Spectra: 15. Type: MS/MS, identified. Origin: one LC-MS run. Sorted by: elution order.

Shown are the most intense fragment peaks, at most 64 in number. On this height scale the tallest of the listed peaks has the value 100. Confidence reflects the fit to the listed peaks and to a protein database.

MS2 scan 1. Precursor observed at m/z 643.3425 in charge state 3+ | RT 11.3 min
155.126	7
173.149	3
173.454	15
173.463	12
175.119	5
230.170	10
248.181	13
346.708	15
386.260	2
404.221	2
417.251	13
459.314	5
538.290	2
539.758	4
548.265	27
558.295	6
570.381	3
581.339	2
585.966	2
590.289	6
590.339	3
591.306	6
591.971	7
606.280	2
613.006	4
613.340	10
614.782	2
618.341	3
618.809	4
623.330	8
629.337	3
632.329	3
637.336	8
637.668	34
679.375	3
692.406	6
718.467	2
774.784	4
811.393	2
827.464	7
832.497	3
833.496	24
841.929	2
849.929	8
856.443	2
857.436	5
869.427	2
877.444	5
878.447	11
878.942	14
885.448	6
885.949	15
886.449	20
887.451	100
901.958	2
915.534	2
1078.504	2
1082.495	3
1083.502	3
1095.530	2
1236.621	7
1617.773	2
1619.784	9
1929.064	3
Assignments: 175.119 y1, 692.406 y3, 346.708 y3^2+, 404.221 y4^2+, 1095.530 y6, 548.265 y6^2+, 718.467 b2, 833.496 b3, 417.251 b3^2+, 1236.621 b6, 618.809 b6^2+, 1078.504 y6-NH3, 637.336 prec-H2O^3+, 637.668 prec-NH3^3+, 230.170 intact tag
Ranked matches:
1. [TMT6plex]-MK[TMT6plex]DQC[Carbamidomethyl]DK[TMT6plex]C[Carbamidomethyl]R: near certain, 99%
Calculated monoisotopic mass: 1927.0046 Da
Precursor mass error: +0.5 ppm
Species: Homo sapiens
Residues the ladder does not order: M1-K2, Q4-C5, K7-C8

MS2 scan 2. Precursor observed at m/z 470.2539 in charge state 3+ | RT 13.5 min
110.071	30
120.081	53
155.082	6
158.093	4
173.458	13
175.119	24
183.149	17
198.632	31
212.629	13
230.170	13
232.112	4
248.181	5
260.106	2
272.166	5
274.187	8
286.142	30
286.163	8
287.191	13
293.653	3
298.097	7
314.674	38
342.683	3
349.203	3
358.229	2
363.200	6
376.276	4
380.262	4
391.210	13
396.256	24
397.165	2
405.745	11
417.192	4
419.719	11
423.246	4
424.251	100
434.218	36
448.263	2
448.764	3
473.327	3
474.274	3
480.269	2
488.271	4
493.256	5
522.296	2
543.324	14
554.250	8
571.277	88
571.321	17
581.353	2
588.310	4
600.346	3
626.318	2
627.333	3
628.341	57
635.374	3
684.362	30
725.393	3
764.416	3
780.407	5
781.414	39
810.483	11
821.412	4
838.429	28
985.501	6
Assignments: 175.119 y1, 274.187 y2, 434.218 y3, 571.277 y4, 286.142 y4^2+, 684.362 y5, 342.683 y5^2+, 781.414 y6, 391.210 y6^2+, 838.429 y7, 419.719 y7^2+, 985.501 y8, 493.256 y8^2+, 287.191 b1, 424.251 b2, 212.629 b2^2+, 571.321 b3, 286.163 b3^2+, 628.341 b4, 314.674 b4^2+, 725.393 b5, 363.200 b5^2+, 488.271 b7^2+, 158.093 y1-NH3, 417.192 y3-NH3, 554.250 y4-NH3, 821.412 y7-NH3, 396.256 a2, 543.324 a3, 600.346 a4, 155.082 internal-GP, 232.112 internal-C[Carbamidomethyl]V-CO, 260.106 internal-C[Carbamidomethyl]V, 298.097 internal-HC[Carbamidomethyl], 397.165 internal-HC[Carbamidomethyl]V, 110.071 immonium H, 120.081 immonium F, 230.170 intact tag
Ranked matches:
1. [TMT6plex]-GHFGPIHC[Carbamidomethyl]VR: near certain, 99%
Calculated monoisotopic mass: 1407.7397 Da
Precursor mass error: +0.1 ppm
Species: Homo sapiens
Residues the ladder does not order: none

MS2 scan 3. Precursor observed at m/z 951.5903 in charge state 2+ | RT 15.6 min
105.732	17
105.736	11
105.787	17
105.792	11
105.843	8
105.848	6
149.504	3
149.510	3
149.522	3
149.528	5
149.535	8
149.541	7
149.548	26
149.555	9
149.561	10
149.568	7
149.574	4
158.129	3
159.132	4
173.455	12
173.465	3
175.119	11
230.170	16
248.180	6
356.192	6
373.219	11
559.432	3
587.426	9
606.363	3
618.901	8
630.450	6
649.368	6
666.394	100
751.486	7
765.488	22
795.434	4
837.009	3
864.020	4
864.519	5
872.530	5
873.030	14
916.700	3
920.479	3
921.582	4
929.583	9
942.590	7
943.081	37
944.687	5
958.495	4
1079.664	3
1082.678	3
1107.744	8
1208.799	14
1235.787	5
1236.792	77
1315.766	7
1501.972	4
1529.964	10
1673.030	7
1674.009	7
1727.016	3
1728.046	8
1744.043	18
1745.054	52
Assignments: 175.119 y1, 373.219 y3, 666.394 y6, 795.434 y7, 958.495 y8, 1315.766 y9, 587.426 b1, 944.687 b2, 1107.744 b3, 1236.792 b4, 1529.964 b7, 765.488 b7^2+, 1728.046 b9, 356.192 y3-NH3, 649.368 y6-NH3, 559.432 a1, 916.700 a2, 1208.799 a4, 1501.972 a7, 942.590 prec-H2O^2+, 943.081 prec-NH3^2+, 230.170 intact tag
Ranked matches:
1. [TMT6plex]-K[TMT6plex]K[TMT6plex]YEPPVPTR: near certain, 99%
Calculated monoisotopic mass: 1901.1707 Da
Precursor mass error: -2.4 ppm
Species: Homo sapiens
Residues the ladder does not order: P5-V7, P8-T9

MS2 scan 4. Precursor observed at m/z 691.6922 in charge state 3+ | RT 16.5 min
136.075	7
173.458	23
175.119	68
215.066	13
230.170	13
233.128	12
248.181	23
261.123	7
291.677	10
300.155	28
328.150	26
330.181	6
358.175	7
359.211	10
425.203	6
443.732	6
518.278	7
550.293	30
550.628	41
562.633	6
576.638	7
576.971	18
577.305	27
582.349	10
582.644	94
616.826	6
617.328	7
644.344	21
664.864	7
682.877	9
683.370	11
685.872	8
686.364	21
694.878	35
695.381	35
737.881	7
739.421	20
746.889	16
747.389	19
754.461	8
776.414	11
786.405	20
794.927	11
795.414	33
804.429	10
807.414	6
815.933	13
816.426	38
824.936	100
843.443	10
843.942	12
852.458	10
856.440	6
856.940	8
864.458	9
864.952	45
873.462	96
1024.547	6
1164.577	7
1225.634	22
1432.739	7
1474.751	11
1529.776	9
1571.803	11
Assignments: 175.119 y1, 582.349 y5, 291.677 y5^2+, 694.878 y12^2+, 776.414 y13^2+, 824.936 y14^2+, 873.462 y15^2+, 582.644 y15^3+, 215.066 b2, 328.150 b3, 425.203 b4, 1164.577 b10, 685.872 y12-H2O^2+, 686.364 y12-NH3^2+, 815.933 y14-H2O^2+, 816.426 y14-NH3^2+, 864.458 y15-H2O^2+, 864.952 y15-NH3^2+, 300.155 a3, 233.128 internal-PY-CO, 261.123 internal-PY, 358.175 internal-PPY, 136.075 immonium Y, 695.381 y12^2+ isotope
Ranked matches:
1. [Acetyl]-GDLPPYPERPAQQPPGRR: very likely, 90%
Calculated monoisotopic mass: 2072.0552 Da
Precursor mass error: -0.2 ppm
Species: Homo sapiens
Residues the ladder does not order: G1-D2, P7-P10, A11-Q13, P14-R17

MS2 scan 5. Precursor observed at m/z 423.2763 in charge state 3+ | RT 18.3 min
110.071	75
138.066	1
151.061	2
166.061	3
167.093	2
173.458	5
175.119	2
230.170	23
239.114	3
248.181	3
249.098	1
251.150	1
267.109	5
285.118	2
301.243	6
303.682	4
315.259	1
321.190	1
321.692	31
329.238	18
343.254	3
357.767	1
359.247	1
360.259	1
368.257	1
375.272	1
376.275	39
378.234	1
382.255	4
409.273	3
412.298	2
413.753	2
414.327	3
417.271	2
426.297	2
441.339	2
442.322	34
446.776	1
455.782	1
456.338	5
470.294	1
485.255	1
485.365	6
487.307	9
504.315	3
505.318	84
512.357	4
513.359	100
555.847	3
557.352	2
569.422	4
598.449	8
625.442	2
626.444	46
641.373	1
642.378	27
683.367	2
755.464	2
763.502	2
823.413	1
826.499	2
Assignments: 376.275 y1, 505.318 y2, 642.378 y3, 321.692 y3^2+, 755.464 y4, 378.234 y4^2+, 826.499 y5, 413.753 y5^2+, 470.294 y6^2+, 329.238 b1, 442.322 b2, 513.359 b3, 626.444 b4, 763.502 b5, 382.255 b5^2+, 446.776 b6^2+, 359.247 y1-NH3, 487.307 y2-H2O, 301.243 a1, 414.327 a2, 485.365 a3, 598.449 a4, 417.271 prec-H2O^3+, 239.114 internal-HE-CO, 249.098 internal-HE-H2O, 251.150 internal-IH, 267.109 internal-HE, 110.071 immonium H, 230.170 intact tag
Ranked matches:
1. [TMT6plex]-VIAIHEK[TMT6plex]: near certain, 99%
Calculated monoisotopic mass: 1266.8066 Da
Precursor mass error: +0.4 ppm
Species: Homo sapiens
Residues the ladder does not order: none

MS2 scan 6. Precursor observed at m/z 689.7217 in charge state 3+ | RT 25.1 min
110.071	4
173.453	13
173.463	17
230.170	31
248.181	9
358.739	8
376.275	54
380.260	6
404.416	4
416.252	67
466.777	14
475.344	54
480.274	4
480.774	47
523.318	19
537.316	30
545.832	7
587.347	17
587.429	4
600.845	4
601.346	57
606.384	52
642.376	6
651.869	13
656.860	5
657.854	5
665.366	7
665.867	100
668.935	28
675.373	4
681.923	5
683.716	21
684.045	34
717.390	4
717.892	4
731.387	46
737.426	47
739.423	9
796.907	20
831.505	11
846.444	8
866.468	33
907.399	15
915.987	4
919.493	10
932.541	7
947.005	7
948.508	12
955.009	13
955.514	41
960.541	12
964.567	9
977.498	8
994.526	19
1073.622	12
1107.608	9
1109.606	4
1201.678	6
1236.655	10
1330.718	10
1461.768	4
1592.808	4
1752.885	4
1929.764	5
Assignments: 376.275 y1, 475.344 y2, 606.384 y3, 737.426 y4, 866.468 y5, 994.526 y6, 1107.608 y7, 1236.655 y8, 587.429 b1, 358.739 b2^2+, 831.505 b3, 416.252 b3^2+, 960.541 b4, 480.774 b4^2+, 1073.622 b5, 537.316 b5^2+, 1201.678 b6, 601.346 b6^2+, 1330.718 b7, 665.867 b7^2+, 1461.768 b8, 731.387 b8^2+, 1592.808 b9, 796.907 b9^2+, 846.444 b10^2+, 977.498 y6-NH3, 656.860 b7-H2O^2+, 932.541 a4, 683.716 prec-H2O^3+, 684.045 prec-NH3^3+, 230.170 intact tag
Ranked matches:
1. [TMT6plex]-K[TMT6plex]EDELQEMMVK[TMT6plex]: near certain, 99%
Calculated monoisotopic mass: 2066.1360 Da
Precursor mass error: +3.5 ppm
Species: Homo sapiens
Residues the ladder does not order: none

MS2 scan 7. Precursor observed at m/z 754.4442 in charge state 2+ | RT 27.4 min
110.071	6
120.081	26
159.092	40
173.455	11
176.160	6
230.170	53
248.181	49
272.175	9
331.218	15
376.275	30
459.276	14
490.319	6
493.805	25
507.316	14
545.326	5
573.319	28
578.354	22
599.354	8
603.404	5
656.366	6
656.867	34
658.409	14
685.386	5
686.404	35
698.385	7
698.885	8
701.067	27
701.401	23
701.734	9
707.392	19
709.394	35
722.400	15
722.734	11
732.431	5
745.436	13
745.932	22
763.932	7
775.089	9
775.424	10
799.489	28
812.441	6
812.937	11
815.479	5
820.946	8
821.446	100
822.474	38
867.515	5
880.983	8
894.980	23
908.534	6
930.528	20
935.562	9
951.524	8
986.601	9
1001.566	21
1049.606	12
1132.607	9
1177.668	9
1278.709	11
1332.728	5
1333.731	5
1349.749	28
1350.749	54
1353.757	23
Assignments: 376.275 y1, 507.316 y2, 578.354 y3, 709.394 y4, 822.474 y5, 935.562 y6, 1049.606 y7, 1177.668 y8, 331.218 b1, 459.276 b2, 573.319 b3, 686.404 b4, 799.489 b5, 930.528 b6, 1001.566 b7, 1132.607 b8, 545.326 a3, 658.409 a4, 745.436 prec-H2O^2+, 745.932 prec-NH3^2+, 230.170 intact tag
Ranked matches:
1. [TMT6plex]-TQNIIMAMK[TMT6plex]: near certain, 99%
Calculated monoisotopic mass: 1506.8668 Da
Precursor mass error: +4.7 ppm
Species: Homo sapiens
Residues the ladder does not order: none

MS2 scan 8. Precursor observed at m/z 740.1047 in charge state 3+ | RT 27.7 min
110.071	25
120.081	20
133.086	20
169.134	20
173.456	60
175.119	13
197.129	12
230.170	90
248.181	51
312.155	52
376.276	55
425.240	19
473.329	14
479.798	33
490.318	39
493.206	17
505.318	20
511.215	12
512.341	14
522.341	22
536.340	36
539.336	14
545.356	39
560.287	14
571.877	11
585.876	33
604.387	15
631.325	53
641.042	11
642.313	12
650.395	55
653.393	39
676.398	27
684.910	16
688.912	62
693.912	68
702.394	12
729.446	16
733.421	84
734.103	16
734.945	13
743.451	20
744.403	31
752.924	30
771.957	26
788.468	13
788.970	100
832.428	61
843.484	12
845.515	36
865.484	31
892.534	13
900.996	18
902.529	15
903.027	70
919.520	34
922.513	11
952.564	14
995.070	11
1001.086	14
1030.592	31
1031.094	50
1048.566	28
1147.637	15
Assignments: 376.276 y1, 490.318 y2, 676.398 y3, 733.421 y4, 919.520 y6, 1048.566 y7, 1147.637 y8, 479.798 b4^2+, 536.340 b5^2+, 585.876 b6^2+, 650.395 b7^2+, 693.912 b8^2+, 743.451 b9^2+, 771.957 b10^2+, 684.910 b8-H2O^2+, 734.103 prec-H2O^3+, 230.170 intact tag
Ranked matches:
1. [TMT6plex]-WK[TMT6plex]GQLVESVGWNK[TMT6plex]: near certain, 99%
Calculated monoisotopic mass: 2217.2879 Da
Precursor mass error: +2.0 ppm
Species: Homo sapiens
Residues the ladder does not order: W1-Q4

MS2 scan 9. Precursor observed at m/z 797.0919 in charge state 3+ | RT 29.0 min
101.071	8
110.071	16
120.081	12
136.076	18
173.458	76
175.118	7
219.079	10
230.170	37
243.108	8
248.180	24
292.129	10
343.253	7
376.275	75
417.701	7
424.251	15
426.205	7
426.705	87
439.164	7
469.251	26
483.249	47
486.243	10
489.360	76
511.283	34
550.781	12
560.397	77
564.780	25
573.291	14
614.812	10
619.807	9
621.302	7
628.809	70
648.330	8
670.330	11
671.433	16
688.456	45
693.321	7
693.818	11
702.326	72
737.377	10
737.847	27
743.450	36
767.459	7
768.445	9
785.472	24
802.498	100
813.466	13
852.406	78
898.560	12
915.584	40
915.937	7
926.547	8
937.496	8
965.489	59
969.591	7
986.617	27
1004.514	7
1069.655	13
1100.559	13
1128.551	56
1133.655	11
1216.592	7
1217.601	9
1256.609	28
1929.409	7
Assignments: 376.275 y1, 489.360 y2, 560.397 y3, 688.456 y4, 802.498 y5, 915.584 y6, 986.617 y7, 1133.655 y8, 424.251 b2, 511.283 b3, 737.377 b5, 852.406 b6, 426.705 b6^2+, 965.489 b7, 483.249 b7^2+, 1128.551 b8, 564.780 b8^2+, 1256.609 b9, 628.809 b9^2+, 702.326 b10^2+, 737.847 b11^2+, 671.433 y4-NH3, 785.472 y5-NH3, 898.560 y6-NH3, 969.591 y7-NH3, 1069.655 y8-CH4SO, 417.701 b6-H2O^2+, 619.807 b9-H2O^2+, 693.321 b10-H2O^2+, 693.818 b10-NH3^2+, 937.496 a7, 1100.559 a8, 219.079 internal-M[Oxidation]A, 243.108 internal-NQ, 292.129 internal-YQ, 439.164 internal-YQM[Oxidation], 101.071 immonium Q, 110.071 immonium H, 136.076 immonium Y, 230.170 intact tag
Ranked matches:
1. [TMT6plex]-GHSPEDIYQM[Oxidation]ALNQALK[TMT6plex]: near certain, 99%
Calculated monoisotopic mass: 2388.2513 Da
Precursor mass error: +1.1 ppm
Species: Homo sapiens
Residues the ladder does not order: G1-H2, P4-E5

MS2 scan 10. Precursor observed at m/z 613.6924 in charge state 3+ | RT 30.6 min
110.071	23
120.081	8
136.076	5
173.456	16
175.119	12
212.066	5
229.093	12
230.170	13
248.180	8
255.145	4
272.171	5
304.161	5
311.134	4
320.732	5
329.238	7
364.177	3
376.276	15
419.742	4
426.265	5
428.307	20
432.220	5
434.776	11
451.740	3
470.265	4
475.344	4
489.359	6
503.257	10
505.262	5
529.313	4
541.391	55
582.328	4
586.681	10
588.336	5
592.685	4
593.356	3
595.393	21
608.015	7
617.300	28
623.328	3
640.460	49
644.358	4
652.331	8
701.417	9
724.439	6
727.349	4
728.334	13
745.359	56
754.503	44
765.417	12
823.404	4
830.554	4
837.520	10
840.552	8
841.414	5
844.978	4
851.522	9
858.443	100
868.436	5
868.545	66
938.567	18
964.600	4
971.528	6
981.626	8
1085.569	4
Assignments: 175.119 y1, 304.161 y2, 432.220 y3, 503.257 y4, 617.300 y5, 745.359 y6, 858.443 y7, 971.528 y8, 1085.569 y9, 329.238 b1, 428.307 b2, 541.391 b3, 640.460 b4, 754.503 b5, 868.545 b6, 981.626 b7, 727.349 y6-H2O, 728.334 y6-NH3, 364.177 y6-H2O^2+, 841.414 y7-NH3, 851.522 b6-NH3, 964.600 b7-NH3, 840.552 a6, 608.015 prec-NH3^3+, 229.093 internal-NN, 230.170 intact tag
Ranked matches:
1. [TMT6plex]-VVLVNNILQNAQER: near certain, 99%
Calculated monoisotopic mass: 1838.0577 Da
Precursor mass error: -1.3 ppm
Species: Homo sapiens
Residues the ladder does not order: none

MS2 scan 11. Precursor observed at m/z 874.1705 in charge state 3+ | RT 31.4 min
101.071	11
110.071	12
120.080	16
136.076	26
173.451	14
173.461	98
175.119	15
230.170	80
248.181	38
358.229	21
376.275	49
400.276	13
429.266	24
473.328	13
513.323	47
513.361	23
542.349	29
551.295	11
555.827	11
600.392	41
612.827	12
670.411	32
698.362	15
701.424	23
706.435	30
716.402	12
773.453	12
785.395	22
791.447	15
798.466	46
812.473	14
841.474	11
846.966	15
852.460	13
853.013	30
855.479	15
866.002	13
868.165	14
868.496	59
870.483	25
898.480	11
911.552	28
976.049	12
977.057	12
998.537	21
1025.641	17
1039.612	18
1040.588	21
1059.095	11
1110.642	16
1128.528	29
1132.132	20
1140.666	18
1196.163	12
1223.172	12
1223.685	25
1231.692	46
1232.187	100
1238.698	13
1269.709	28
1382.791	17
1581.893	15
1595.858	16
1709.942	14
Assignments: 376.275 y1, 1025.641 y4, 513.323 y4^2+, 1140.666 y5, 1269.709 y6, 1382.791 y7, 1581.893 y9, 791.447 y9^2+, 1709.942 y10, 855.479 y10^2+, 976.049 y12^2+, 1132.132 y15^2+, 358.229 b1, 429.266 b2, 542.349 b3, 670.411 b4, 798.466 b5, 911.552 b6, 1039.612 b7, 1110.642 b8, 1238.698 b9, 1595.858 b12, 846.966 y10-NH3^2+, 868.165 prec-H2O^3+, 868.496 prec-NH3^3+, 101.071 immonium Q, 136.076 immonium Y, 230.170 intact tag
Ranked matches:
1. [TMT6plex]-QALQQLQAQLEDYK[TMT6plex]EK[TMT6plex]: near certain, 99%
Calculated monoisotopic mass: 2619.4841 Da
Precursor mass error: +2.1 ppm
Species: Homo sapiens
Residues the ladder does not order: Y13-E15

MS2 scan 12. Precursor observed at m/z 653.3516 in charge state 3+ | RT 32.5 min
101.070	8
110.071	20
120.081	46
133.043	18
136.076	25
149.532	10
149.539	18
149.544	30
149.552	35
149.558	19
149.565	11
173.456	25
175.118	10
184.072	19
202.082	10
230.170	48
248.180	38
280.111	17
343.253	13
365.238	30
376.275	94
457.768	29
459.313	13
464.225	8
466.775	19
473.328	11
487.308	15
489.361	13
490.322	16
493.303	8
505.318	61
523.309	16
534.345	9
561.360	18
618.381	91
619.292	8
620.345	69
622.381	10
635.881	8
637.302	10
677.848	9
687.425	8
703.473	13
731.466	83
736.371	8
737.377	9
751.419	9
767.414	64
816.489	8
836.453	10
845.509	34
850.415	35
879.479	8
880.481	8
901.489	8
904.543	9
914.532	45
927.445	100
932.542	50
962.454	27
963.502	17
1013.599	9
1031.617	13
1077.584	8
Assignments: 376.275 y1, 505.318 y2, 620.345 y3, 767.414 y4, 927.445 y5, 464.225 y5^2+, 343.253 b1, 490.322 b2, 561.360 b3, 618.381 b4, 731.466 b5, 845.509 b6, 932.542 b7, 1031.617 b8, 487.308 y2-H2O, 914.532 b7-H2O, 1013.599 b8-H2O, 703.473 a5, 904.543 a7, 184.072 internal-NS-H2O, 202.082 internal-NS, 120.081 immonium F, 133.043 immonium C(cam), 230.170 intact tag
Ranked matches:
1. [TMT6plex]-LFAGINSVC[Carbamidomethyl]FDEK[TMT6plex]: near certain, 99%
Calculated monoisotopic mass: 1957.0385 Da
Precursor mass error: -2.8 ppm
Species: Homo sapiens
Residues the ladder does not order: none

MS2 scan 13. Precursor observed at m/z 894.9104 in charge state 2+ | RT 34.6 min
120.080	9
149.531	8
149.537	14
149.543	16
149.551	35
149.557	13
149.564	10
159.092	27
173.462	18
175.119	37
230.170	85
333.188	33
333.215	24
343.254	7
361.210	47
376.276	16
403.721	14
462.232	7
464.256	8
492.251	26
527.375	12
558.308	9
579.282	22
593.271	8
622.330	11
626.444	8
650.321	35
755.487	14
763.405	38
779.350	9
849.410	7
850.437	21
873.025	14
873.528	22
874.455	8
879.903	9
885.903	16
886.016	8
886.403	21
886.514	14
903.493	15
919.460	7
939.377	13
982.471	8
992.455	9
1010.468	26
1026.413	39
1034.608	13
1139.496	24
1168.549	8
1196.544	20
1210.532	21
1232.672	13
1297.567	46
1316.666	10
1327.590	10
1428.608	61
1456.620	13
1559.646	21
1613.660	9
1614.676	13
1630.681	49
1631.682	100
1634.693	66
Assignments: 175.119 y1, 333.188 y3, 462.232 y4, 593.271 y5, 779.350 y6, 939.377 y7, 1026.413 y8, 1139.496 y9, 1210.532 y10, 1297.567 y11, 1428.608 y12, 361.210 b1, 492.251 b2, 579.282 b3, 650.321 b4, 763.405 b5, 850.437 b6, 1010.468 b7, 1196.544 b8, 1327.590 b9, 1456.620 b10, 992.455 b7-H2O, 333.215 a1, 464.256 a2, 982.471 a7, 1168.549 a8, 885.903 prec-H2O^2+, 886.403 prec-NH3^2+, 159.092 immonium W, 230.170 intact tag
Ranked matches:
1. [TMT6plex]-MMSAISC[Carbamidomethyl]WMESAR: near certain, 99%
Calculated monoisotopic mass: 1787.8030 Da
Precursor mass error: +1.8 ppm
Species: Homo sapiens
Residues the ladder does not order: S11-A12

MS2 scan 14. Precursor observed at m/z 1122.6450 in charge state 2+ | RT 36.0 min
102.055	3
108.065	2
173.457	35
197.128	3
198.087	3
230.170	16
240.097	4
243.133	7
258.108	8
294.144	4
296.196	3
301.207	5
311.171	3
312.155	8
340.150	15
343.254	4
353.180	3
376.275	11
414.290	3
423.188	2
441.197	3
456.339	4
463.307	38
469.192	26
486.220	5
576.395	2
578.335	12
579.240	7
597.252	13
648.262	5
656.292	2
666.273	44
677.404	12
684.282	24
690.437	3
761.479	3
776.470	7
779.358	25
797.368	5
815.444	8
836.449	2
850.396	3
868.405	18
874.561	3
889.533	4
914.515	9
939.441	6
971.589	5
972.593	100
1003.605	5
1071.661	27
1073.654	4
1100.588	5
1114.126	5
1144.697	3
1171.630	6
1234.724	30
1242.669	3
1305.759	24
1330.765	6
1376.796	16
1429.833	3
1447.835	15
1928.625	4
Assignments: 376.275 y1, 463.307 y2, 576.395 y3, 889.533 y6, 1073.654 y8, 1144.697 y9, 1330.765 y10, 1429.833 y11, 301.207 b1, 414.290 b2, 815.444 b6, 914.515 b7, 1100.588 b8, 1171.630 b9, 1242.669 b10, 1114.126 prec-NH3^2+, 102.055 immonium E, 230.170 intact tag
Ranked matches:
1. [TMT6plex]-ALSQGEVWAALNQALSK[TMT6plex]: near certain, 99%
Calculated monoisotopic mass: 2243.2680 Da
Precursor mass error: +3.3 ppm
Species: Homo sapiens
Residues the ladder does not order: S3-E6, N12-A14

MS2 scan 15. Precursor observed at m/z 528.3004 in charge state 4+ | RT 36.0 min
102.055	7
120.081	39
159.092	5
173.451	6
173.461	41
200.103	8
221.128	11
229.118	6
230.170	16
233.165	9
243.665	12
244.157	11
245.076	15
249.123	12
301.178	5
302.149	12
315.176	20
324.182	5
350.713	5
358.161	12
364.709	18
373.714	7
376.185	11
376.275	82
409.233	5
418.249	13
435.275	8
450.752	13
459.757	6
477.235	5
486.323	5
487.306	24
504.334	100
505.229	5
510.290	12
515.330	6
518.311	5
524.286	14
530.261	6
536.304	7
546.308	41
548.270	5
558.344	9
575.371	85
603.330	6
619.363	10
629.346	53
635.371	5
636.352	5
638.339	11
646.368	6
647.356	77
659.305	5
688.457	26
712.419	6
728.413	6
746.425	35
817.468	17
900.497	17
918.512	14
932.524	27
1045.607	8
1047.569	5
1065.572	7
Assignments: 376.275 y1, 504.334 y2, 575.371 y3, 688.457 y4, 932.524 y6, 1045.607 y7, 418.249 b2, 546.308 b3, 647.356 b4, 746.425 b5, 817.468 b6, 918.512 b7, 1065.572 b8, 486.323 y2-H2O, 487.306 y2-NH3, 244.157 y2-NH3^2+, 558.344 y3-NH3, 629.346 b4-H2O, 728.413 b5-H2O, 900.497 b7-H2O, 1047.569 b8-H2O, 518.311 a3, 619.363 a4, 200.103 internal-AQ, 221.128 internal-TF-CO, 229.118 internal-LD, 245.076 internal-DE, 249.123 internal-TF, 358.161 internal-LDE, 376.185 internal-FLD, 477.235 internal-TFLD, 505.229 internal-FLDE, 102.055 immonium E, 120.081 immonium F, 230.170 intact tag
Ranked matches:
1. [TMT6plex]-TSQTVATFLDELAQK[TMT6plex]: near certain, 99%
Calculated monoisotopic mass: 2109.1723 Da
Precursor mass error: +0.1 ppm
Species: Homo sapiens
Residues the ladder does not order: T1-S2, D10-E11

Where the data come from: Species sampled: Homo sapiens. Sample conditions: material: sperm from semen; clinical group: normal. Peptides were generated by digestion with trypsin. Fragment spectra were generated by HCD and measured on Orbitrap Fusion.